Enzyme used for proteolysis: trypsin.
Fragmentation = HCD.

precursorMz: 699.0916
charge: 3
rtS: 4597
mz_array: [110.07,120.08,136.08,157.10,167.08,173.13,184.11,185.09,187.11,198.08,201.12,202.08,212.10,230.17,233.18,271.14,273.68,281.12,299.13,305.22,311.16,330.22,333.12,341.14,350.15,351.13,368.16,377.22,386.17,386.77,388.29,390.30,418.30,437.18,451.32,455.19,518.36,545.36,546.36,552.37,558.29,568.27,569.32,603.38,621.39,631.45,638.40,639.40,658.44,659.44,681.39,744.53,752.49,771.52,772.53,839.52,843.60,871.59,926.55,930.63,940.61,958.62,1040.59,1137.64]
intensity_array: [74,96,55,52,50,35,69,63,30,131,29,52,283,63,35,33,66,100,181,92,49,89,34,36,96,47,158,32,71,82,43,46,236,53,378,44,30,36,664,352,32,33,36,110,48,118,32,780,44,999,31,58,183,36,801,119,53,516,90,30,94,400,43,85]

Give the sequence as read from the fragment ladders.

Precursor m/z = 699.0916, charge = 3+, neutral mass = 2094.253 Da.

Stepping through the y ions from the C-terminus, beginning from water plus a proton (19.018):
y1 451.32: +432.30 = K(+304.21)
y2 552.37: +101.05 = T
y3 639.40: +87.03 = S
y4 752.49: +113.09 = L/I
y5 839.52: +87.03 = S
y6 926.55: +87.03 = S
y7 1040.59: +114.04 = N
y8 1137.64: +97.05 = P
From the last y ion to the whole peptide (MH+): 957.62 = a gap (residues unknown)

b series, read from the N-terminus, beginning at a proton (1.007):
b1 418.30: +417.29 = L/I with the terminal +304.21
b2 546.36: +128.06 = Q
b3 659.44: +113.08 = L/I
b4 772.53: +113.09 = L/I
b5 871.59: +99.06 = V
b6 958.62: +87.03 = S

The sequence assigned to this spectrum is [+304.2071]-LQILVSPNSSLSTK[+304.2071], and its computed mass is 2094.255 Da. The ladders do not distinguish L from I.

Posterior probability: 99%
Explained peaks:
y1 451.32
y2 552.37
y3 639.40
y4 752.49
y5 839.52
y6 926.55
y7 1040.59
y8 1137.64
y8++ 569.32
b1 418.30
b2 546.36
b3 659.44
b4 772.53
b5 871.59
b6 958.62
y3-H2O 621.39
b6-H2O 940.61
a1 390.30
a2 518.36
a3 631.45
a4 744.53
a5 843.60
a6 930.63
SP-CO internal 157.10
SP-H2O internal 167.08
SL-CO internal 173.13
PN-CO internal 184.11
SP internal 185.09
VS internal 187.11
SL internal 201.12
NS internal 202.08
PN internal 212.10
SPN-H2O internal 281.12
SPN internal 299.13
SPNS internal 386.17
cleaved tag 305.22